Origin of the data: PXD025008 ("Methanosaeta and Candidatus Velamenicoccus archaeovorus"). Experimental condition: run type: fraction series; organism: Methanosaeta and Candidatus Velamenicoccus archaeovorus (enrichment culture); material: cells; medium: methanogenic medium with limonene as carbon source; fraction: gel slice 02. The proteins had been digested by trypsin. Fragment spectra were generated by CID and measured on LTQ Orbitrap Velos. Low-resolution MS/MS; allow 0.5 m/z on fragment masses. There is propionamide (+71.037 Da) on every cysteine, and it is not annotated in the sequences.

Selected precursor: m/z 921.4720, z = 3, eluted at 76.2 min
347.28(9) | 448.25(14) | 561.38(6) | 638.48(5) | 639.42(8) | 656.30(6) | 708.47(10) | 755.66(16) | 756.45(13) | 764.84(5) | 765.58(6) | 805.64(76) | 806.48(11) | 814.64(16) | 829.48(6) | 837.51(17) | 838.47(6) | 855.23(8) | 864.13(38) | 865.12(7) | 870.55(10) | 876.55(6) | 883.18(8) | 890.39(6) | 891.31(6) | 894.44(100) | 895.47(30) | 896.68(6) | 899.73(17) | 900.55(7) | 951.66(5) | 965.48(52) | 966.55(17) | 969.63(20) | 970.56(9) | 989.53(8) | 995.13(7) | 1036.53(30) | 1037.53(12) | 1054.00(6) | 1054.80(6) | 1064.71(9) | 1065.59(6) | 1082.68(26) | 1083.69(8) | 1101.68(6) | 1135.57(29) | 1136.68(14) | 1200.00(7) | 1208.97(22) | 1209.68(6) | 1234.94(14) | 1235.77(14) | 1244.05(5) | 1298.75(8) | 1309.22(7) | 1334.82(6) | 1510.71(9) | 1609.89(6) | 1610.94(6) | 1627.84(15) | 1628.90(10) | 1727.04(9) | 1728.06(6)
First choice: VTLDNIVDVITDETVVAAGEM[+15.9949]ITAEK
Reliability: very high
PTMs: oxidation on M21
Chemical formula: C118H200N28O45S
Theoretical neutral mass: 2761.3943 Da
Share of listed intensity explained: 80%
Bond coverage: 15 of 25
Order not fixed by the main ion series: V1-I6, V7-D8, T11-D12, E13-T14, A24-K26
Peak assignments:
894.44 y8
805.64 b15-18^2+
965.48 y9
864.13 b16^2+
895.47 y8 iso1
1036.53 y10
1135.57 y11
1082.68 b10
1208.97 b23^2+
969.63 b9
966.55 y9 iso1
837.51 y7
899.73 b17^2+
814.64 b15^2+
1627.84 b15
1136.68 y11 iso1
448.25 y4
1037.53 y10 iso1
1628.90 b15 iso1
870.55 b8
708.47 y6
1727.04 b16
1064.71 b10-18
347.28 y3
1510.71 b14-18
970.56 b9 iso1
1083.69 b10 iso1
855.23 b16-18^2+
1298.75 b12
639.42 b6-17
876.55 y8-18
1054.00 y20^2+
1728.06 b16 iso1
656.30 b6
561.38 y5
1610.94 b15-18 iso1
838.47 y7 iso1
1609.89 b15-18
764.84 b14^2+
951.66 b9-18
638.48 b6-18